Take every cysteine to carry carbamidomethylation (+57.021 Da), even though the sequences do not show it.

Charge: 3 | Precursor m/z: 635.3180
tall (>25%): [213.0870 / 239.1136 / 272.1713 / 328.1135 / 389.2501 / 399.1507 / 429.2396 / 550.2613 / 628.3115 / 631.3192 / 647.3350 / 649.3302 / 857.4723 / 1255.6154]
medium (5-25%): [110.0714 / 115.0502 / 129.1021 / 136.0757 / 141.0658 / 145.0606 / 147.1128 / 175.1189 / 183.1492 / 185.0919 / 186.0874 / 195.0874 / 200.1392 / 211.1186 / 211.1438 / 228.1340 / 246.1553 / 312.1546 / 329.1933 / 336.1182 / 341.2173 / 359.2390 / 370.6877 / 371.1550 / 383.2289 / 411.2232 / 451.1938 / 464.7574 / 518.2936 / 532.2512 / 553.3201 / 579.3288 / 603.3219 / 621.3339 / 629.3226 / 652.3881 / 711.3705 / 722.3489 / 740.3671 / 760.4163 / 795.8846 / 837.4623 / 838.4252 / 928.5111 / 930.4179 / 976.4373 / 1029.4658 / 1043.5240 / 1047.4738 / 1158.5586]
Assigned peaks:
147.1128	y1
389.2501	y2
518.2936	y3
647.3350	y4
760.4163	y5
857.4723	y6
429.2396	y6 2+
928.5111	y7
464.7574	y7 2+
1158.5586	y9
1255.6154	y10
628.3115	y10 2+
239.1136	b2
451.1938	b4
550.2613	b5
649.3302	b6
976.4373	b9
1047.4738	b10
129.1021	y1-H2O
629.3226	y4-H2O
532.2512	b5-H2O
631.3192	b6-H2O
1029.4658	b10-H2O
211.1186	a2
621.3339	a6
183.1492	PI-CO internal
185.0919	PD-CO internal
211.1438	PI internal
213.0870	PD internal
312.1546	PDV internal
328.1135	PDD internal
399.1507	PDDA internal
411.2232	PDVV internal
711.3705	PIEEK(gg) internal
110.0714	immonium H
Best hit: HTPDVVPDDAPIEEK(gg)K
Match confidence: 0.99
Mods: a diglycine remnant of ubiquitin on K15
Elemental formula: C82H130N22O30
Mass error: -0.1 ppm
Explained intensity: 75%
Backbone bonds with an ion: 12 of 15
Organism: Phaffia rhodozyma

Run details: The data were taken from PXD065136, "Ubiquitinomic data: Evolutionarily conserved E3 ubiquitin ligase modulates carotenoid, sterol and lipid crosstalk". The sample under study is from Phaffia rhodozyma. Conditions of this sample: strain: CBS 6938; material: cells; time: 12 h culture; extract: K-ε-GG ubiquitin remnant peptide enrichment. Peptides were generated by digestion with trypsin. How were the spectra acquired? On Q Exactive HF-X, using HCD.